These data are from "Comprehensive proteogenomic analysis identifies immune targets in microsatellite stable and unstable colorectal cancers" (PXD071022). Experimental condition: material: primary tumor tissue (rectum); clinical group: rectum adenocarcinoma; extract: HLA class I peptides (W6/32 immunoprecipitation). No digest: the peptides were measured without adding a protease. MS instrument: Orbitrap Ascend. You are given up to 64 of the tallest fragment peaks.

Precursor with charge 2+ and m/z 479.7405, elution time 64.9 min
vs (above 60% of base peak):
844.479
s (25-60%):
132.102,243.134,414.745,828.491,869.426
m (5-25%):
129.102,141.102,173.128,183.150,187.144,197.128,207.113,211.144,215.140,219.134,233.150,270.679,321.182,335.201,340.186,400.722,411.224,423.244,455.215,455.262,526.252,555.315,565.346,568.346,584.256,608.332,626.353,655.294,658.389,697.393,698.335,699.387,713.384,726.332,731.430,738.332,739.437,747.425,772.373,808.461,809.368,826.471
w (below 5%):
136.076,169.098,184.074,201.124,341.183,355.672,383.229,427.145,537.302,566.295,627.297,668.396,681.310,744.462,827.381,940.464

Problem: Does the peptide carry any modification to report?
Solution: No.

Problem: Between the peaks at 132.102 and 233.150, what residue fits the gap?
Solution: Observed 101.048, residue mass 101.048, matched to threonine (T).

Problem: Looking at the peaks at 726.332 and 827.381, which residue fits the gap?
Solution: The distance between the peaks is 101.049, which fits the residue mass of threonine (T), 101.048.

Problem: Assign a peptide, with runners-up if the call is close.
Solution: {"APLEDEATL": "very strong, 99%"}

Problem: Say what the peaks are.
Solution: 132.102 -> y1, 141.102 -> a2, 169.098 -> b2, 215.140 -> y2-H2O, 233.150 -> y2, 340.186 -> internal-PLE, 383.229 -> a4, 411.224 -> b4, 455.215 -> internal-PLED, 526.252 -> b5, 584.256 -> internal-PLEDE, 627.297 -> a6, 655.294 -> b6, 698.335 -> a7, 726.332 -> b7, 772.373 -> y7-H2O, 809.368 -> b8-H2O, 827.381 -> b8, 869.426 -> y8-H2O
Probable co-eluting peptide: LPDKTIASL/2 at m/z 479.29, with 211.144 -> b2, 219.134 -> y2, 555.315 -> b5, 668.396 -> b6, 739.437 -> b7, 747.425 -> y7, 826.471 -> b8, 844.479 -> y8